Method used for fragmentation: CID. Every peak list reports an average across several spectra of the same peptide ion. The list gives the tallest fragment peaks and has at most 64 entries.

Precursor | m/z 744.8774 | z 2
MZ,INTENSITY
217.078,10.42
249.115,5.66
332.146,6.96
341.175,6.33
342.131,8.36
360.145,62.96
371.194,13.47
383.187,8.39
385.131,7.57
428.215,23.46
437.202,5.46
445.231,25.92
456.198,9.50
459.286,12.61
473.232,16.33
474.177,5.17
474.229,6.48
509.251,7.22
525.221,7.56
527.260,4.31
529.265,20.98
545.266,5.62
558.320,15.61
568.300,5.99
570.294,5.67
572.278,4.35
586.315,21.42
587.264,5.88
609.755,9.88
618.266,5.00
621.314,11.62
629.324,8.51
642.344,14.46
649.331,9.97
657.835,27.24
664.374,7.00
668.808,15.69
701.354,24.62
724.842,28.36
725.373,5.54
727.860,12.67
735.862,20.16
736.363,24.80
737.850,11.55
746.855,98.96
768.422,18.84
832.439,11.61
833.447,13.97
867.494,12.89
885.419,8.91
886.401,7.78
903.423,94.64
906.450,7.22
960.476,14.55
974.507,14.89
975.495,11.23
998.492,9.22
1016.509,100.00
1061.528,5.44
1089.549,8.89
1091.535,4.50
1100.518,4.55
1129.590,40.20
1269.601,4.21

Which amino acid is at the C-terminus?
K (lysine).

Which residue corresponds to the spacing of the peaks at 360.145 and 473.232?
The gap equals 113.087 and corresponds to leucine or isoleucine (L/I), which has a residue mass of 113.084.

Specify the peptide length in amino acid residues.
Peptide length = 14 residues.

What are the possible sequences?
SSGQILC[+57.0215]TLTGHSK (secure, 99%)

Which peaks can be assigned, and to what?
[(342.131, "b4-H2O"), (360.145, "b4"), (371.194, "y3"), (428.215, "y4"), (445.231, "a5"), (456.198, "b5-NH3"), (473.232, "b5"), (474.229, "b5 isotope"), (529.265, "y5"), (558.320, "a6"), (568.300, "b6-H2O"), (586.315, "b6"), (629.324, "y11 2+"), (642.344, "y6"), (649.331, "y12-NH3 2+"), (657.835, "y12 2+"), (701.354, "y13 2+"), (725.373, "y7-H2O"), (735.862, "parent-H2O 2+"), (736.363, "parent-NH3 2+"), (885.419, "y8-H2O"), (886.401, "y8-NH3"), (903.423, "y8"), (960.476, "b9"), (998.492, "y9-H2O"), (1016.509, "y9"), (1061.528, "b10"), (1100.518, "b11-H2O"), (1129.590, "y10")]

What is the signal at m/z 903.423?
The peak at m/z 903.423 is y8: the last 8 residues (CTLTGHSK), charge 1+.

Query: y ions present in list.
y3, y4, y5, y6, y8, y9, y10, y11, y12 and y13.

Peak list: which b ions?
b4, b5, b6, b9 and b10.